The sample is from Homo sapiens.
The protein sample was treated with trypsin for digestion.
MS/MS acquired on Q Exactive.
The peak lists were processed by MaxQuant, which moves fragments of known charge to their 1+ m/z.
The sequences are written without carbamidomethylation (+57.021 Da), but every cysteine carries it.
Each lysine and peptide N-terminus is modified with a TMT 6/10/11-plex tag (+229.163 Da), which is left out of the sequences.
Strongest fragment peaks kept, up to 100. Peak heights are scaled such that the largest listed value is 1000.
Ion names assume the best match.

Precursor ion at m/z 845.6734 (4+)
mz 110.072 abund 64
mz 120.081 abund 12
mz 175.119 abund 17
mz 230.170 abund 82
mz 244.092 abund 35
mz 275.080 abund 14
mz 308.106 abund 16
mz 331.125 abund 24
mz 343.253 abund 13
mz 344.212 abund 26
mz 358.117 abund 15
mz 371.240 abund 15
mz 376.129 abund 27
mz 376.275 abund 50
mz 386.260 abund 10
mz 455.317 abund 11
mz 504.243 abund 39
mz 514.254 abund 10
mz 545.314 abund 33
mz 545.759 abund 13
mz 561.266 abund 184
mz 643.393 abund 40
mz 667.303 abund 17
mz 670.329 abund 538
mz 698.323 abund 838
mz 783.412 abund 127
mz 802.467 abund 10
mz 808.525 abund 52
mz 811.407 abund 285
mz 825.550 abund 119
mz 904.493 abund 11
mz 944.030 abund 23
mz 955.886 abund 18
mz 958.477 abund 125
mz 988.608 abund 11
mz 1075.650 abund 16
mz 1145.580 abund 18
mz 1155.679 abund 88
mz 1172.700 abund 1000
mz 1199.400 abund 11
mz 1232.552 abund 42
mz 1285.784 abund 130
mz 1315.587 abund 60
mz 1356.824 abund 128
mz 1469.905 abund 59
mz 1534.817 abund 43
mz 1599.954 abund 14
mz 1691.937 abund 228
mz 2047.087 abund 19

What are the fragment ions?
y1 (175.119) | y3 (371.240) | y5 (825.550) | y6 (988.608) | y7 (1075.650) | y8 (1172.700) | y9 (1285.784) | y9^2 (643.393) | y10 (1356.824) | y11 (1469.905) | y15^2 (944.030) | y16 (2047.087) | b1 (344.212) | b2 (504.243) | b3 (561.266) | b4 (698.323) | b5 (811.407) | b6 (958.477) | b8 (1232.552) | b9^2 (667.303) | b14^2 (955.886) | y5-NH3 (808.525) | y8-NH3 (1155.679) | b9-H2O (1315.587) | a4 (670.329) | a5 (783.412) | int NE (244.092) | int CN (275.080) | int FC (308.106) | int SNE (331.125) | int CNT-H2O (358.117) | int CNT (376.129) | int PK (455.317) | int PSYPK (802.467) | immonium H (110.072) | immonium F (120.081) | whole tag (230.170)

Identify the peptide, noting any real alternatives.
NCGHIFCNTCSSNELALPSYPKPVR [high, 99%]

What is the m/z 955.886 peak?
You are looking at b14^2 at m/z 955.886, which corresponds to the first 14 residues (NCGHIFCNTCSSNE), charge 2+.

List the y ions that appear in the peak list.
y1, y3, y5, y6, y7, y8, y9, y10, y11, y15 and y16.

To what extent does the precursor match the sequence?
The mass error is -1.0 ppm, as the calculated m/z is 845.6742.